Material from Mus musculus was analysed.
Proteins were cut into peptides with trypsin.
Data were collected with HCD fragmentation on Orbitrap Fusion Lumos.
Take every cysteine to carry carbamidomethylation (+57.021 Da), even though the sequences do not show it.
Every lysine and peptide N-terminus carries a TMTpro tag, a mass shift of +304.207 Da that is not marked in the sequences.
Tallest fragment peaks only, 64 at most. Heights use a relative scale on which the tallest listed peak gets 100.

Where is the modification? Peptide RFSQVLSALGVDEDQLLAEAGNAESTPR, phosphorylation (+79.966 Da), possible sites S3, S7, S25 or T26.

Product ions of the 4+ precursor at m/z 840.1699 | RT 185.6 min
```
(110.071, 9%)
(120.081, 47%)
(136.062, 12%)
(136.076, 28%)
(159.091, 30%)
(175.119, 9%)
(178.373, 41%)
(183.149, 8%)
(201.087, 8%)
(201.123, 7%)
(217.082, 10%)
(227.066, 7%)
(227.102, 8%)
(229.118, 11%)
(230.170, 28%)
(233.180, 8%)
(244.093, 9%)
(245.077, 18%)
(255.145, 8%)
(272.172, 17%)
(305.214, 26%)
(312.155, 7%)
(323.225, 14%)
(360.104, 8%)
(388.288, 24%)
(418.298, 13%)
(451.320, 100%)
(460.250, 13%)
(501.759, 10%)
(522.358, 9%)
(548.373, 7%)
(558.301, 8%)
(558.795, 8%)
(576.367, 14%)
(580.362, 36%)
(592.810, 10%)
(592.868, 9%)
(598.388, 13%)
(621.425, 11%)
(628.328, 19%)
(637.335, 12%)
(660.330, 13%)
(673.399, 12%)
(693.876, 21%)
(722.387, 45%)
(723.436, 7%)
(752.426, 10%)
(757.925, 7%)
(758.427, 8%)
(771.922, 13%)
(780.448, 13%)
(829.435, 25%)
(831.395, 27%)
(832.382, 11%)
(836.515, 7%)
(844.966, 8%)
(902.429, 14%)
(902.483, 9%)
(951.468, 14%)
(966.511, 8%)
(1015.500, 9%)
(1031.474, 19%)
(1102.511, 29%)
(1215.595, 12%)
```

b5++ at 501.759 and b6++ at 558.301 will fit S3 but will not fit S7. A fit to b10++ at 722.387, y8 at 831.395 and y11 at 1102.511 is obtained with S3 and not with S25. Supporting ion data: b10++ at 722.387, y8 at 831.395 and y11 at 1102.511. Fit: S3, not T26. S3 is the site: RFS[+79.9663]QVLSALGVDEDQLLAEAGNAESTPR.

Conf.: good, 95%
Also possible: RFSQVLS[+79.9663]ALGVDEDQLLAEAGNAESTPR (speculative, 5%)
Peaks accounted for for the leading candidate: 175.119 y1, 272.172 y2, 460.250 y4, 660.330 y6, 831.395 y8, 902.429 y9, 1031.474 y10, 1102.511 y11, 1215.595 y12, 501.759 b5++, 558.301 b6++, 637.335 b8++, 693.876 b9++, 722.387 b10++, 771.922 b11++, 829.435 b12++, 951.468 b14++, 1015.500 b15++, 255.145 y2-NH3, 592.810 b7-H2O++, 628.328 b8-H2O++, 673.399 b10-H3PO4++, 780.448 b12-H3PO4++, 844.966 b13-H3PO4++, 902.483 b14-H3PO4++, 966.511 b15-H3PO4++, 201.087 internal-AE, 201.123 internal-LS, 217.082 internal-ES, 227.066 internal-DE-H2O, 244.093 internal-DQ, 245.077 internal-DE, 360.104 internal-DED, 120.081 Imm-F, 305.214 tag ion